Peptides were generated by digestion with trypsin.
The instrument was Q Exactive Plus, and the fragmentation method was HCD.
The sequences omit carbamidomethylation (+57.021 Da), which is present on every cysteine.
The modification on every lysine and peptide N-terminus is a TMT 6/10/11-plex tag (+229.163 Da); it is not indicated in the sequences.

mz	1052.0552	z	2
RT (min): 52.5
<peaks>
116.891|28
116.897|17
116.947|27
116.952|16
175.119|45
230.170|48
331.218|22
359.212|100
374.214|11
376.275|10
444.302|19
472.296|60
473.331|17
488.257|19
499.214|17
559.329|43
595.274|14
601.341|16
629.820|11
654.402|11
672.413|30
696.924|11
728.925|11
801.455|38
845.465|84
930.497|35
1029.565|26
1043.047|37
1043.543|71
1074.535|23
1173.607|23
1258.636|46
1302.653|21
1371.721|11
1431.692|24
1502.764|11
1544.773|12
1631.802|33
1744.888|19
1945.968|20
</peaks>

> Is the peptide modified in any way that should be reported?
The answer is no.

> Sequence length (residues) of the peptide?
It has 16 residues.

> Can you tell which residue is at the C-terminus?
That is arginine (R).

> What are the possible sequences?
EISLEEVNDLMLNAQR
Certainty: 99%
Runners-up: -

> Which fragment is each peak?
y1 = 175.119 | tag ion = 230.170 | a1 = 331.218 | b1 = 359.212 | y3 = 374.214 | a2 = 444.302 | b2 = 472.296 | y4 = 488.257 | b3 = 559.329 | y5 = 601.341 | b4-H2O = 654.402 | b4 = 672.413 | b5 = 801.455 | y7 = 845.465 | b6 = 930.497 | b7 = 1029.565 | p-H2O++ = 1043.047 | p-NH3++ = 1043.543 | y9 = 1074.535 | y10 = 1173.607 | b9 = 1258.636 | y11 = 1302.653 | b10 = 1371.721 | y12 = 1431.692 | b11 = 1502.764 | y13 = 1544.773 | y14 = 1631.802 | y15 = 1744.888

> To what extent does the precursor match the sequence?
Calculated m/z: 1052.0513; error: +3.7 ppm.

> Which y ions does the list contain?
y1, y3, y4, y5, y7, y9, y10, y11, y12, y13, y14 and y15.

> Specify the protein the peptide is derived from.
Chemotaxis protein (DQK91_14325, A0A6P1ZI13), residues 38 to 53; it is shared, with other genes numbering 1.